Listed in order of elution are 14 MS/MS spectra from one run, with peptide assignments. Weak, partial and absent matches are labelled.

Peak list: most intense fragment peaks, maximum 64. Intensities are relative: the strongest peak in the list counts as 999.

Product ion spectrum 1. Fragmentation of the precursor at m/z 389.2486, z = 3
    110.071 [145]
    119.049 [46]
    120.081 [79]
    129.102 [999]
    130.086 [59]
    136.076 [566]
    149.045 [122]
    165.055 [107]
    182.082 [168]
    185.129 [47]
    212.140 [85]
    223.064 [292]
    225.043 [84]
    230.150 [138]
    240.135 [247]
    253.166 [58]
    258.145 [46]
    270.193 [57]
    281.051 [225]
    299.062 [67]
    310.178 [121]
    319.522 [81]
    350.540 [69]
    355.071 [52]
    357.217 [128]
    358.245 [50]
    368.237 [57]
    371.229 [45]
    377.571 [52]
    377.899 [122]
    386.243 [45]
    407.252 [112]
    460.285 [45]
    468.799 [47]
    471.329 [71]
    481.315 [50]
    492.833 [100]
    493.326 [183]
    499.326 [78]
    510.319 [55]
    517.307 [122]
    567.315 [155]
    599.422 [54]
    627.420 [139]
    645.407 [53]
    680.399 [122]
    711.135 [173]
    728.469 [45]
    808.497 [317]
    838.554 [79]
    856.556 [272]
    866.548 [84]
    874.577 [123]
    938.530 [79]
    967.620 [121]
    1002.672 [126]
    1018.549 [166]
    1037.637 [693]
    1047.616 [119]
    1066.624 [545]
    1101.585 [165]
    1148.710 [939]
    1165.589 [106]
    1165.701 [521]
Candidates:
#1 KTKKIKEKY	99%
Modified residues: none | Matched intensity: 31% | Bonds covered: 7 of 8
Ion assignments:
- 1037.637: y8
- 136.076: Y immonium
- 808.497: y6
- 856.556: b7
- 182.082: y1
- 567.315: y4
- 230.150: b2
- 680.399: y5
- 310.178: y2
- 492.833: b8^2+
- 212.140: b2-H2O
- 838.554: b7-H2O
- 499.326: int. KIKE
- 471.329: int. TKKI
- 510.319: y8-H2O^2+
- 599.422: b5
- 358.245: b3
- 468.799: y7^2+
- 371.229: int. IKE
- 386.243: int. KEK
- 460.285: y7-NH3^2+

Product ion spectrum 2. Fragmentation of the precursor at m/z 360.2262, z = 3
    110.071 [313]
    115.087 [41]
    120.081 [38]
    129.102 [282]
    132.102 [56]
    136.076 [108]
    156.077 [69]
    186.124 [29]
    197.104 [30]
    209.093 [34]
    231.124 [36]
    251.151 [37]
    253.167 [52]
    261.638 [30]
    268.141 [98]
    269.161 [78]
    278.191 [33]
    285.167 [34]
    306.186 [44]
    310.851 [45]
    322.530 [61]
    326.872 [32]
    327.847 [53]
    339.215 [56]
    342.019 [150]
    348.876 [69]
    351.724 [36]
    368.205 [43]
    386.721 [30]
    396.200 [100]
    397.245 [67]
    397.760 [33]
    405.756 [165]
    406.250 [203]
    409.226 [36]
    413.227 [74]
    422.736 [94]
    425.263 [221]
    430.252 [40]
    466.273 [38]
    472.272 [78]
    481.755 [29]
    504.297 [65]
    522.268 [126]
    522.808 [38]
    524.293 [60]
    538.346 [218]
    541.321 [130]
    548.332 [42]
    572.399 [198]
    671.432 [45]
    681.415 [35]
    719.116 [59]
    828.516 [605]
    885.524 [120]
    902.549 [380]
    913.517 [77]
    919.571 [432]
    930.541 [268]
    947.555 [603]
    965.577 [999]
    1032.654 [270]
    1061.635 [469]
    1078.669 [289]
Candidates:
#1 QRAGKIRHL	99%
Modified residues: none | Matched intensity: 22% | Bonds covered: 6 of 8 | Organism: Homo sapiens
Ion assignments:
- 110.071: H immonium
- 930.541: b8-NH3
- 425.263: y3
- 538.346: y4
- 405.756: b7^2+
- 541.321: b5
- 396.200: b4-NH3
- 268.141: b2-NH3
- 269.161: y2
- 413.227: b4
- 397.245: b7-NH3^2+
- 524.293: b5-NH3
- 132.102: y1
- 251.151: y2-H2O
- 285.167: b2

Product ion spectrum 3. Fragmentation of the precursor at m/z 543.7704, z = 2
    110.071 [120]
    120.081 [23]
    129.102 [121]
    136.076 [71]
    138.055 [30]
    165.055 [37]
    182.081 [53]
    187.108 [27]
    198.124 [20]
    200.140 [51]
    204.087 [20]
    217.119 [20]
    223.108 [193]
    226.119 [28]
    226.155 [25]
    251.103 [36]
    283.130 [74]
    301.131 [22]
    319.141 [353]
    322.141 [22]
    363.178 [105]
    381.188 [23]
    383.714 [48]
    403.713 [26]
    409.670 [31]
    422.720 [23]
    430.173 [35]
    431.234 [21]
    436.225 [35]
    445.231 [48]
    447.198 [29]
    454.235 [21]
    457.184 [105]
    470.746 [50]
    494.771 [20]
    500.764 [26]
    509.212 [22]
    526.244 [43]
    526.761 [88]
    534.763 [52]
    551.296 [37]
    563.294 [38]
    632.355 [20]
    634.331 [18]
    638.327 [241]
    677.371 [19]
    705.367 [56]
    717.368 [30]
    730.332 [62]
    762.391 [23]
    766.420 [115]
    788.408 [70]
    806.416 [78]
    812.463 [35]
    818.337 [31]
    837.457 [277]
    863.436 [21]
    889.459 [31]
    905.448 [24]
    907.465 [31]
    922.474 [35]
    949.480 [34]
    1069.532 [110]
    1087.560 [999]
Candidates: no peptide assigned

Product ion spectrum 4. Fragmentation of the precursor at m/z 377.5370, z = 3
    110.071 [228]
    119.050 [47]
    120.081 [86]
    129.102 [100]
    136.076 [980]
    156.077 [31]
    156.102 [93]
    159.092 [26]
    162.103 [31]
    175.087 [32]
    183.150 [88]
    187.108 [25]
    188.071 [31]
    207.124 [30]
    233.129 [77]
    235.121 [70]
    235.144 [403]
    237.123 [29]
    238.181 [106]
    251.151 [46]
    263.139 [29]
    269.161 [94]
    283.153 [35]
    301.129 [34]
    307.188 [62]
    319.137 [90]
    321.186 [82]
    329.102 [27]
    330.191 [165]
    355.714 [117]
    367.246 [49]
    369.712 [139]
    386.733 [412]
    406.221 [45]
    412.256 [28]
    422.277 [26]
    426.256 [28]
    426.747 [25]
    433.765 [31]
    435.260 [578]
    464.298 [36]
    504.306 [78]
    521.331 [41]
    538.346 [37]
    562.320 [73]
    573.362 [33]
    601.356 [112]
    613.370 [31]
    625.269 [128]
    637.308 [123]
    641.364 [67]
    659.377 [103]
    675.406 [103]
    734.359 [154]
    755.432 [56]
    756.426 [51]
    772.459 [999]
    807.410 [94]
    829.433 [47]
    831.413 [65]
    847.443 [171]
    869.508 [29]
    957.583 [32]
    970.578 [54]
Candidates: no confident match

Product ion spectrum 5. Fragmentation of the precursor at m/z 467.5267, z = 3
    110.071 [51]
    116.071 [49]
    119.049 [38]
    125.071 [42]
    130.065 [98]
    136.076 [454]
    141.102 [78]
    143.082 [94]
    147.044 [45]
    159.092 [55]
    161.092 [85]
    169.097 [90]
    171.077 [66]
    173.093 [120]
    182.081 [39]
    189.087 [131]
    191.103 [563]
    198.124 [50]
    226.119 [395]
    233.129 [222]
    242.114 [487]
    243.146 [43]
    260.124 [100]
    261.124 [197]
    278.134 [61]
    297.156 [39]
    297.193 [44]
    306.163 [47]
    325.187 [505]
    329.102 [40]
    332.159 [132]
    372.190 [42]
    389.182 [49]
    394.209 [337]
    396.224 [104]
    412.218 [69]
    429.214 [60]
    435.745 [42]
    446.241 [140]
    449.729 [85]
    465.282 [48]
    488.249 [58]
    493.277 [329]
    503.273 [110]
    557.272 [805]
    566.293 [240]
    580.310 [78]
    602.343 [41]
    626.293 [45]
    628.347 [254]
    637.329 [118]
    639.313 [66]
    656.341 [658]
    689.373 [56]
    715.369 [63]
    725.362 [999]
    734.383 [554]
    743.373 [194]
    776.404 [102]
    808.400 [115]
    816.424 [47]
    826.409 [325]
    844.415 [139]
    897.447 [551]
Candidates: no peptide assigned

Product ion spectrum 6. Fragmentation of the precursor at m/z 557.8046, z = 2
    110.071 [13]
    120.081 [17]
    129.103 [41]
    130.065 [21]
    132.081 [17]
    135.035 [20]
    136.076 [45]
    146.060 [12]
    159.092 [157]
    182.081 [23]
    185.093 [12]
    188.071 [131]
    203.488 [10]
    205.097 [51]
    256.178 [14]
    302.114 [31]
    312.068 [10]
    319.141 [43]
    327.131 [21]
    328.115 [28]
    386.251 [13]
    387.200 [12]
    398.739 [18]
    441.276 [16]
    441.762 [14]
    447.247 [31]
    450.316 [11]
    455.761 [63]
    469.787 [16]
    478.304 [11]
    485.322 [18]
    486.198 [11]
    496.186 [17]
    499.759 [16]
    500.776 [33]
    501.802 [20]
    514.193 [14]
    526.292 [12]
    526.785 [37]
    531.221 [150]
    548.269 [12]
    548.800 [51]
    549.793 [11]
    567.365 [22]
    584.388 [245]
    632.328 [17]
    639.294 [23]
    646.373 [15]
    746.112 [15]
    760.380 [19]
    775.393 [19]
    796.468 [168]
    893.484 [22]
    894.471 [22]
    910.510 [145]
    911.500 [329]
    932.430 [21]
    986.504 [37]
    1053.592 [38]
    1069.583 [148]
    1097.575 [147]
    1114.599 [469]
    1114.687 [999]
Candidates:
#1 KTRVVPDNW	99%
Modified residues: none | Matched intensity: 42% | Bonds covered: 6 of 8 | Organism: Homo sapiens
Ion assignments:
- 1114.599: precursor
- 584.388: b5
- 796.468: b7
- 159.092: W immonium
- 531.221: y4
- 910.510: b8
- 455.761: b8^2+
- 548.800: precursor-H2O^2+
- 205.097: y1
- 319.141: y2
- 986.504: y8
- 302.114: y2-NH3
- 447.247: b8-NH3^2+
- 567.365: b5-NH3
- 893.484: b8-NH3
- 327.131: int. PDN
- 398.739: b7^2+
- 485.322: b4
- 514.193: y4-NH3
- 386.251: b3

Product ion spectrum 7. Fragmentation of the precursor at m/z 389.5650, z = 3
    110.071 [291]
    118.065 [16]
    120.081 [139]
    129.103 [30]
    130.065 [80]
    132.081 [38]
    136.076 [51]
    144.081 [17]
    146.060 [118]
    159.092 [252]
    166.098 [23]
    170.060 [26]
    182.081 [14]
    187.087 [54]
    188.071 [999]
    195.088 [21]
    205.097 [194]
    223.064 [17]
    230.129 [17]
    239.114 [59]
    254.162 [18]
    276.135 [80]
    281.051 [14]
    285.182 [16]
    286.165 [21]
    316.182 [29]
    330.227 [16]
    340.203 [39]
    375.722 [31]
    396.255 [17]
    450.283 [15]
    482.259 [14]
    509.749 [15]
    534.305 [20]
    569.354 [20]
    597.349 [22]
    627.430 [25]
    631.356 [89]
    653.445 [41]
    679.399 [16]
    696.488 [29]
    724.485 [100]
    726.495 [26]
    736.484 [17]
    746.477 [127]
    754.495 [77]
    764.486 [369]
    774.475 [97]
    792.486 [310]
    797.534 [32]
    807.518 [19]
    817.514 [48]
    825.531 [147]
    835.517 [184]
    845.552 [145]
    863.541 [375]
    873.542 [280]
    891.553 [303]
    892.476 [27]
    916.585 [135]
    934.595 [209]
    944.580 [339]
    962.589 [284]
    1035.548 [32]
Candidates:
#1 HTKRVGIVAW	99%
Modified residues: none | Matched intensity: 47% | Bonds covered: 5 of 9 | Organism: Homo sapiens
Ion assignments:
- 764.486: a7
- 944.580: b9-H2O
- 792.486: b7
- 891.553: b8
- 110.071: H immonium
- 962.589: b9
- 873.542: b8-H2O
- 159.092: W immonium
- 934.595: a9
- 205.097: y1
- 774.475: b7-H2O
- 276.135: y2
- 239.114: b2
- 187.087: y1-H2O
- 340.203: b6^2+
- 679.399: b6

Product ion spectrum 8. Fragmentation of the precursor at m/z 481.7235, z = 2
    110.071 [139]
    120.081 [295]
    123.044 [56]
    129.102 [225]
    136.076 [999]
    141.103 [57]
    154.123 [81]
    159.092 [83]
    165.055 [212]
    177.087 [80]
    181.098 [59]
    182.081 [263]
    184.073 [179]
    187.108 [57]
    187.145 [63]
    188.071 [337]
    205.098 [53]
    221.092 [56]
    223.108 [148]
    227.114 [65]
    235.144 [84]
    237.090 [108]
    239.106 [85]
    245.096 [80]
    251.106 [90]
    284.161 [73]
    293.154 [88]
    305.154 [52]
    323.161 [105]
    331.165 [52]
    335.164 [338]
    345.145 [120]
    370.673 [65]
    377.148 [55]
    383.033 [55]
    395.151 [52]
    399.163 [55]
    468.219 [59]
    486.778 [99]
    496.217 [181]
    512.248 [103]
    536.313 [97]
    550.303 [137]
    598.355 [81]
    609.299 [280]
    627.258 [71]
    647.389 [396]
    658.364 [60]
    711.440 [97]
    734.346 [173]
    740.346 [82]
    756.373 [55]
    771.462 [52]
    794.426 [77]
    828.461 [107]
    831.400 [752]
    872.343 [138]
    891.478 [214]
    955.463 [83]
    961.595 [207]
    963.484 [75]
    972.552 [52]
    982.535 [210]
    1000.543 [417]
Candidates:
#1 MPSSSHLFG	75%
Ion assignments:
- 831.400: y8
- 120.081: F immonium
- 734.346: y7
- 223.108: y2
- 110.071: H immonium
- 740.346: b7
- 627.258: b6
- 370.673: b7^2+
- 205.098: y2-H2O

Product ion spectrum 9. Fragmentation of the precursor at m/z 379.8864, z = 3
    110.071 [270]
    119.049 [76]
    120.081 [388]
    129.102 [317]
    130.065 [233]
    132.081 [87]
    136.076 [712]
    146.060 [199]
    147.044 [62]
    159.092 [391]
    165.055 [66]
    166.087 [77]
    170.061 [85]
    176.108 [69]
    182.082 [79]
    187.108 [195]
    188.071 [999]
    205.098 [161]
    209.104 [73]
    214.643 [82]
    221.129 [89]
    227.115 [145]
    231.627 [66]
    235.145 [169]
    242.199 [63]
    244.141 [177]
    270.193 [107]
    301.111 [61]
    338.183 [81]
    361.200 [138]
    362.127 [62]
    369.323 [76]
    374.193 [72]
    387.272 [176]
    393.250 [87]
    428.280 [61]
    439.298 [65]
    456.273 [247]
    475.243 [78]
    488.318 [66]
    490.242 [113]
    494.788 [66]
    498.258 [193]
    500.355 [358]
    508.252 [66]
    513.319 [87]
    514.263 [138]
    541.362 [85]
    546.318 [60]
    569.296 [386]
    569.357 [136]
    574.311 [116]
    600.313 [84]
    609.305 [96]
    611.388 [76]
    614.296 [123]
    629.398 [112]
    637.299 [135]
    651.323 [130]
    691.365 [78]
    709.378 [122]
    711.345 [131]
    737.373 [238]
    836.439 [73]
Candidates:
#1 RIWLAHRW	98%
Modified residues: none | Matched intensity: 23% | Bonds covered: 6 of 7 | Organism: Homo sapiens
Ion assignments:
- 159.092: W immonium
- 569.296: y4
- 110.071: H immonium
- 456.273: b3
- 498.258: y3
- 205.098: y1
- 361.200: y2
- 569.357: b4
- 270.193: b2
- 541.362: a4
- 242.199: a2
- 428.280: a3

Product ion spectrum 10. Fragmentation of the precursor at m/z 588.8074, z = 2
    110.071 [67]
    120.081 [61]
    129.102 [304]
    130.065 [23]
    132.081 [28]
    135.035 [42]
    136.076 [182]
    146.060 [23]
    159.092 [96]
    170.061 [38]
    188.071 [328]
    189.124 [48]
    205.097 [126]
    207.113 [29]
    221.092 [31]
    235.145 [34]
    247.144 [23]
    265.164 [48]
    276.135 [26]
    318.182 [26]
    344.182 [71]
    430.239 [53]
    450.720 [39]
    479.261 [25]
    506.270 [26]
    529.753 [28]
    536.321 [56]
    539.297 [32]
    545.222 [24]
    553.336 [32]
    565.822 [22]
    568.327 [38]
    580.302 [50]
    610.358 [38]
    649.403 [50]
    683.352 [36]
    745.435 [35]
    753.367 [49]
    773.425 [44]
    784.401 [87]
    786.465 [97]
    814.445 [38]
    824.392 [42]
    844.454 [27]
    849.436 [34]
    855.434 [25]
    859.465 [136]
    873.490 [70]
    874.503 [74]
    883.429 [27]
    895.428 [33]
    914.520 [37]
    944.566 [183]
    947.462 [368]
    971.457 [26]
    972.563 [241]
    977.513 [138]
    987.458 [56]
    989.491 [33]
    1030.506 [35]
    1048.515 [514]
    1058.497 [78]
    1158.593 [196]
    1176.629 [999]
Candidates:
#1 KTYTDRVFF	99%
Modified residues: none | Matched intensity: 24% | Bonds covered: 6 of 8 | Organism: Homo sapiens
Ion assignments:
- 1048.515: y8
- 947.462: y7
- 136.076: Y immonium
- 784.401: y6
- 120.081: F immonium
- 580.302: precursor-NH3^2+
- 568.327: y4
- 683.352: y5
- 1030.506: y8-H2O
- 506.270: b8^2+
Looks chimeric with: VYQHLFTRI, 2+, precursor 588.83. Ions: y4 536.321, y5 649.403, y6 786.465, y7 914.520

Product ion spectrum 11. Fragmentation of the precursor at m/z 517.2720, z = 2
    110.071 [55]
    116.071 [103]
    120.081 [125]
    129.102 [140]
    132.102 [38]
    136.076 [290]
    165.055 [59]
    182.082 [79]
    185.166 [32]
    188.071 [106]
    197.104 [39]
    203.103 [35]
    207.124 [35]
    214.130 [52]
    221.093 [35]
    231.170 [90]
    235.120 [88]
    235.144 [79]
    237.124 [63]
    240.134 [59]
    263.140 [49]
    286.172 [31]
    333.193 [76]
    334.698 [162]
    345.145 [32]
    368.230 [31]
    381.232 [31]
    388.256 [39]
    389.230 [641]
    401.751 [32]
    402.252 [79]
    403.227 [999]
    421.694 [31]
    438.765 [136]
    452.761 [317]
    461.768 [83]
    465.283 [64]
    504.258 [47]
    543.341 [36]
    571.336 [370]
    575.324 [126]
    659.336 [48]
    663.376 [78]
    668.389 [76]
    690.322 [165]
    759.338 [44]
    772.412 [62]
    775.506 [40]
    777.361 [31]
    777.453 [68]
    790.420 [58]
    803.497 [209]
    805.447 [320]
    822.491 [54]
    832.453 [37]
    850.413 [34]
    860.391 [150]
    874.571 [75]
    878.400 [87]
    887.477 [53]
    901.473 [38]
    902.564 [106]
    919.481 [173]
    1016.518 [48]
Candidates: unidentified

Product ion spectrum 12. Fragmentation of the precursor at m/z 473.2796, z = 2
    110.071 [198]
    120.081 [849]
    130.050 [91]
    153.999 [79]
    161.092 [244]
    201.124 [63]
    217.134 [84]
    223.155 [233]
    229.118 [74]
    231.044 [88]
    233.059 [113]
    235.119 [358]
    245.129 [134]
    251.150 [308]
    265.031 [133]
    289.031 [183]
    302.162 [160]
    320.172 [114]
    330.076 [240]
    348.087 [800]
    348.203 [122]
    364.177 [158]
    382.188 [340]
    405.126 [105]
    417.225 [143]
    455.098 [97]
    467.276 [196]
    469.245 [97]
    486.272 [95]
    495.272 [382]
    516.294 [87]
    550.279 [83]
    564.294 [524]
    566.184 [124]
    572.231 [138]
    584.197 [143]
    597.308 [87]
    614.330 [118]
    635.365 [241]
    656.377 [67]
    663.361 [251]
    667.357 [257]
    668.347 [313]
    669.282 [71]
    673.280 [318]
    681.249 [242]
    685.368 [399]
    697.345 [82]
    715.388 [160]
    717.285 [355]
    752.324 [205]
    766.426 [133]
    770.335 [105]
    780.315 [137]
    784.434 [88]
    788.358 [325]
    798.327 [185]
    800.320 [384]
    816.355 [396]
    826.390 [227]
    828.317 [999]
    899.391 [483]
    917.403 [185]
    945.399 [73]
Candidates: unassigned

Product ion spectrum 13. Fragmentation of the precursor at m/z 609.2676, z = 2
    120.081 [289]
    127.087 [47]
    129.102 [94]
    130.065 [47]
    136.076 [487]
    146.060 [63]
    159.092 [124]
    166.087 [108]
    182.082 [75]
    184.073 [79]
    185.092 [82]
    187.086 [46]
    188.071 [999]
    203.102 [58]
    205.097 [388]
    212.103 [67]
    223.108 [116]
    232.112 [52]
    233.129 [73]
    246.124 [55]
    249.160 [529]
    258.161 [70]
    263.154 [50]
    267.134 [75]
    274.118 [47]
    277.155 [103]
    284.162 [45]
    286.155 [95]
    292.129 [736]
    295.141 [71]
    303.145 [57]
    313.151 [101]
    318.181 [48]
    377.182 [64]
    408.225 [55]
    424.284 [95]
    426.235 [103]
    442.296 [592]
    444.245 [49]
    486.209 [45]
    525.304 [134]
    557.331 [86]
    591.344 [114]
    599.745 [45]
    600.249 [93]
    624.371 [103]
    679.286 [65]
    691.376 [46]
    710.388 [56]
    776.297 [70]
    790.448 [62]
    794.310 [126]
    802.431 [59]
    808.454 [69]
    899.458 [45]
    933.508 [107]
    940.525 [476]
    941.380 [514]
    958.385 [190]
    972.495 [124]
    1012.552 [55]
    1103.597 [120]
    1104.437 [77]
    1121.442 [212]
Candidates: none found

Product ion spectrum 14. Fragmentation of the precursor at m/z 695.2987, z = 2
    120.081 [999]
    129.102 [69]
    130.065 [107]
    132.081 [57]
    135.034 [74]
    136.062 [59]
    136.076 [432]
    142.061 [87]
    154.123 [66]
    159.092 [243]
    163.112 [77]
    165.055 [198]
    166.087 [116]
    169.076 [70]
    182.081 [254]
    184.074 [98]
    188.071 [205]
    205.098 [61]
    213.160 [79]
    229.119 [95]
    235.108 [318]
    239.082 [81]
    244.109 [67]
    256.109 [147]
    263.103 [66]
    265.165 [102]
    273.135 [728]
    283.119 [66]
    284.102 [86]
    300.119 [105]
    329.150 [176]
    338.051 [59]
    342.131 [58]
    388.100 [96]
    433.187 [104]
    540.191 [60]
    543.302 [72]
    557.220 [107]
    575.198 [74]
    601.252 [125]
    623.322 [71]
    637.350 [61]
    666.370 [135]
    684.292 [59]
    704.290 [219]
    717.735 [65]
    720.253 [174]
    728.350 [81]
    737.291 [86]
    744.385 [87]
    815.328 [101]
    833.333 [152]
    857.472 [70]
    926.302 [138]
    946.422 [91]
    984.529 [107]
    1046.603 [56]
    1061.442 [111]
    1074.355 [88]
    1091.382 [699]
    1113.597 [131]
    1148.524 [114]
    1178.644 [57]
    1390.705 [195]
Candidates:
#1 MSDPDSSIIDFY	90%
Modified residues: none | Matched intensity: 28% | Bonds covered: 5 of 11 | Organism: Homo sapiens
Ion assignments:
- 120.081: F immonium
- 136.076: Y immonium
- 182.081: y1
- 329.150: y2
- 720.253: b7
- 833.333: b8
- 1061.442: b10
- 300.119: int. SDP
- 815.328: b8-H2O
- 946.422: b9

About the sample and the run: In terms of species, the sample is from Homo sapiens. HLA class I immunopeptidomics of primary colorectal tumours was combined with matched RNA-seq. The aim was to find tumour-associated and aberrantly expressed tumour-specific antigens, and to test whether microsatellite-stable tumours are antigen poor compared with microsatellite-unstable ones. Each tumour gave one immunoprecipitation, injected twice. Sample details: material: primary tumor tissue (colon); clinical group: colorectal adenocarcinoma; extract: HLA class I peptides (W6/32 immunoprecipitation). Was there a digestion step? No, the peptides were measured without protease treatment. Acquisition instrument: Orbitrap Ascend.